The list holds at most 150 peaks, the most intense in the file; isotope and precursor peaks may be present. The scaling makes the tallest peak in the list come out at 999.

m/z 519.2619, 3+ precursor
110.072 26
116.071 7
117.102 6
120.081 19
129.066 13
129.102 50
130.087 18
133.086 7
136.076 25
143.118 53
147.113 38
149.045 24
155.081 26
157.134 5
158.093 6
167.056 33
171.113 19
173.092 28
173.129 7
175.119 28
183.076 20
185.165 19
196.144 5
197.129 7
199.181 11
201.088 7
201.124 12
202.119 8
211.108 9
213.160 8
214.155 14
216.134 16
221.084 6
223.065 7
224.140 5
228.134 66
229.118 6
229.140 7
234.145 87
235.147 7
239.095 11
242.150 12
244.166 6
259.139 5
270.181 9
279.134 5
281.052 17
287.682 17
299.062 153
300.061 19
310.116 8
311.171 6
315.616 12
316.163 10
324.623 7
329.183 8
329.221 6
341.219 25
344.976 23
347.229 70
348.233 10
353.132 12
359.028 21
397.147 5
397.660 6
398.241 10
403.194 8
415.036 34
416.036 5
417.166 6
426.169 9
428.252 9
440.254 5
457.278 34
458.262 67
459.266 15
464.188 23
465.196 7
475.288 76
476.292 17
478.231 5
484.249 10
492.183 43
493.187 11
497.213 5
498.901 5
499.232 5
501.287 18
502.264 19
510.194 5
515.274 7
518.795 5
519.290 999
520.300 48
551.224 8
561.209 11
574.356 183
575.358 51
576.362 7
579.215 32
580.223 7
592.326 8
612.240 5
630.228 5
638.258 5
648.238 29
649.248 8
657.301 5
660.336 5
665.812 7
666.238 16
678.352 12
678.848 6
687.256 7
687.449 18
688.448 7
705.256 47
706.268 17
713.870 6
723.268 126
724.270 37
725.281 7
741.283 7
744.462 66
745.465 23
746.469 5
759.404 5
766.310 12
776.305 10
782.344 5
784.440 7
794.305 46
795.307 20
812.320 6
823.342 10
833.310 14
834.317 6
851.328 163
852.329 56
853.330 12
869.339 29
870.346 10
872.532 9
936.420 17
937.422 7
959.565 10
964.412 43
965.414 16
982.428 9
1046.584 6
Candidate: EAGN[+0.9840]HSSGAGLVQISK 0.98
Modified residues: deamidation on N4
Elemental formula: C64H106N20O25
Theoretical neutral mass: 1554.7638 Da
Precursor error: +0.0 ppm
Backbone bonds with an ion: 14 of 15
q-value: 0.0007
From protein: Cation-dependent mannose-6-phosphate receptor (M6pr, A0A8C2MCD2)
Position in protein: 81-96
Measured neutral mass: 1554.764 Da
Stretches of unproven order: G3-N4
Annotated peaks: y5+ 574.356; b10-H2O+ 851.328; b8-H2O+ 723.268; y2+ 234.145; y4+ 475.288; y3+ 347.229; y4-NH3+ 458.262; int(VQ) 228.134; y7+ 744.462; b10-H2O+ iso1 852.329; int(GL-CO) 143.118; y5+ iso1 575.358; y1-H2O+ 129.102; b9-H2O+ 794.305; b5-H2O+ 492.183; b11-H2O+ 964.412; y1+ 147.113; b8-H2O+ iso1 724.270; y4-H2O+ 457.278; b6-H2O+ 579.215; b10+ 869.339; a2+ 173.092; immonium H 110.072; int(LVQ) 341.219; y7+ iso1 745.465; b2-H2O+ 183.076; b9-H2O+ iso1 795.307; int(LV-CO) 185.165; int(GL) 171.113; y1-NH3+ 130.087; y6+ 687.449; y5++ 287.682; y4+ iso1 476.292; b11-H2O+ iso1 965.414; y2-H2O+ 216.134; y4-NH3+ iso1 459.266; int(QI-CO) 214.155; int(AG) 129.066; b10-H2O+ iso2 853.330; int(IS) 201.124; y14++ 678.352; int(QI) 242.150; b5-H2O+ iso1 493.187; y3+ iso1 348.233; b10+ iso1 870.346; int(GLVQ) 398.241; y10+ 959.565; b10-H2O++ 426.169; int(GLV) 270.181; b11+ 982.428; y9+ 872.532; y9-NH3++ 428.252; int(QIS) 329.183; int(LV) 213.160; int(GN[+0.9840]H) 310.116; y12++ 592.326; b8+ 741.283; y2+ iso1 235.147; y5+ iso2 576.362; b6-H2O+ iso1 580.223; int(VQ) iso1 229.140; y6+ iso1 688.448; int(IS-CO) 173.129; b2+ 201.088; int(QIS-H2O) 311.171; b9-H2O++ 397.660; y15++ 713.870; y14++ iso1 678.848; y3-H2O+ 329.221; y11+ 1046.584; b9+ 812.320; y7+ iso2 746.469; int(GN[+0.9840]HS) 397.147; b5+ 510.194

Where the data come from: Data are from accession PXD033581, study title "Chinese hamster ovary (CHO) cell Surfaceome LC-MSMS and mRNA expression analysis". The sample analysed here came from Cricetulus griseus. Sample details: strain: CHO cells; material: cells; extract: cell surface capture N-glycopeptides (biotin hydrazide, streptavidin, PNGaseF release). Digestion protease: trypsin. Instrument | Q Exactive HF-X.